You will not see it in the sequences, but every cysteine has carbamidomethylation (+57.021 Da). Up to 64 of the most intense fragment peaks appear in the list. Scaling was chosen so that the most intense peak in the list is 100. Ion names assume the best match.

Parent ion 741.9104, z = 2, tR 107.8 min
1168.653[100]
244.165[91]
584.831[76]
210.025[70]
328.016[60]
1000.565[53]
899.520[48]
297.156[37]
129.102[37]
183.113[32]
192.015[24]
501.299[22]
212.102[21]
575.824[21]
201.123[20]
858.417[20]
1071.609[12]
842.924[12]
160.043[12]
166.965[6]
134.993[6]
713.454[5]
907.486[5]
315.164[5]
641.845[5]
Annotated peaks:
ion	m/z
y2 +PK	244.165
y5 +GTV	501.299
y7 +VI	713.454
y9 +GE	899.520
y10 +T	1000.565
y11 +A	1071.609
y12 +P	1168.653
y12++	584.831
b2 +VT	201.123
b3 +N	315.164
y1-H2O	129.102
y12-H2O++	575.824
b2-H2O	183.113
b3-H2O	297.156
internal NP	212.102
Interpretation: VTNPATGEVIGTVPK
Posterior probability: 50%
Alternative assignments: VTNPATGEVLGTVPK (50%)
The I/L forms fit the peaks equally well.

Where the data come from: Sample organism: Pseudomonas putida KT2440. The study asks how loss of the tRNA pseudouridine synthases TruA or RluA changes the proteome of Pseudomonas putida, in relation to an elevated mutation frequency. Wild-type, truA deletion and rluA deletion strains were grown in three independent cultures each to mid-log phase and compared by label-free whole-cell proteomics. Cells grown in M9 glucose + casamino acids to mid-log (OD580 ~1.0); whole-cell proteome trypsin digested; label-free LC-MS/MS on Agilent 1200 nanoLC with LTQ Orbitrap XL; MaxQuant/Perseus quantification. The peptides result from digestion with trypsin. Acquired on LTQ Orbitrap XL.